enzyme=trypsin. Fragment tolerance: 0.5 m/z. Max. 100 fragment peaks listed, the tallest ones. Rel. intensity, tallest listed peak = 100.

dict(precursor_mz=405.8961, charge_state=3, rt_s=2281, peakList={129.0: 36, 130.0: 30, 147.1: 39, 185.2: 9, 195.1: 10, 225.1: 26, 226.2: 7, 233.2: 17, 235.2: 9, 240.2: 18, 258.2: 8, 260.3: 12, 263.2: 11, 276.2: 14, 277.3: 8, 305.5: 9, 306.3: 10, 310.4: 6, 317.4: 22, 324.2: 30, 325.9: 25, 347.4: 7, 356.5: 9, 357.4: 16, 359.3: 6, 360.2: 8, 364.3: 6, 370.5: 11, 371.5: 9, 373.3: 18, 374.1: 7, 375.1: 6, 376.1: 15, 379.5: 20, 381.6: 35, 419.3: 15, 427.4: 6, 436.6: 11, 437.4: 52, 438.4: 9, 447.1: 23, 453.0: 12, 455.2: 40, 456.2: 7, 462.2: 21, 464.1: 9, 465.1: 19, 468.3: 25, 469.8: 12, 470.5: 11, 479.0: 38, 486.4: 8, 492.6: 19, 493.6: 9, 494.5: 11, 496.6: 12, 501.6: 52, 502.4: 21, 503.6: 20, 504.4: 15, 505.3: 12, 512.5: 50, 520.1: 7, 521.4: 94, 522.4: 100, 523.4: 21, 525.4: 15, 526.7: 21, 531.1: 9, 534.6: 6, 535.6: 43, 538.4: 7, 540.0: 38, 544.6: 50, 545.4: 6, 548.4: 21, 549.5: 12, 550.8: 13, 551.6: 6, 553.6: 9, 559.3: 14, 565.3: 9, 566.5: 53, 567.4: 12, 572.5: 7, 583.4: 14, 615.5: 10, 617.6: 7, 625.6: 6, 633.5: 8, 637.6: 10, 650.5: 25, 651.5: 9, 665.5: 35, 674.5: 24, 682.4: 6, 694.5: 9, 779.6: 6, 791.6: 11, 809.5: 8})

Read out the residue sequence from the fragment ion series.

The precursor at m/z 405.8961, charge 3+, has a neutral mass of 1214.666 Da.

y series, C-terminal end first, starting from the mass of water plus a proton (19.018):
y1 147.1: +128.1 = K/Q
y2 260.3: +113.2 = L/I
y4 522.4: +262.1 = a gap that could be D + F, or D + M(+15.99), or M + M, or V + Y
y5 650.5: +128.1 = K/Q
y6 779.6: +129.1 = E
Difference between MH+ and the last y ion: 436.1 = an unresolved gap

The b ions, taken from the N-terminus, build up from a proton (1.007):
b2 225.1: +224.1 = a gap that could be H + S
b3 324.2: +99.1 = V
b4 437.4: +113.2 = L/I
b5 566.5: +129.1 = E
b6 694.5: +128.0 = K/Q
b7 809.5: +115.0 = D
Subtract the last b ion from the whole peptide (MH+, less water): 388.2 = an unresolved gap

The complement of y 260.3 lies 146.9 from b 809.5: F

These steps get as far as (224.1 Da)VLE(K/Q)DFL(K/Q), leaving the gaps open. L stands for leucine or isoleucine, which have the same mass.

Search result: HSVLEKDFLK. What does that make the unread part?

224.1 = HS (calculated 224.091)
Peptide mass: 1214.666 Da (calculated).

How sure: near certain, 99%
Assigned peaks:
y1	147.1
b2	225.1
y2	260.3
b3	324.2
y5(2+)	325.9
b4-18	419.3
b4	437.4
b4+i	438.4
y7(2+)	447.1
b8(2+)	479.0
y8(2+)	496.6
y4	522.4
y4+i	523.4
b9(2+)	535.6
y9(2+)	540.0
b5	566.5
b5+i	567.4
y5	650.5
y5+i	651.5
b6	694.5
y6	779.6
b7	809.5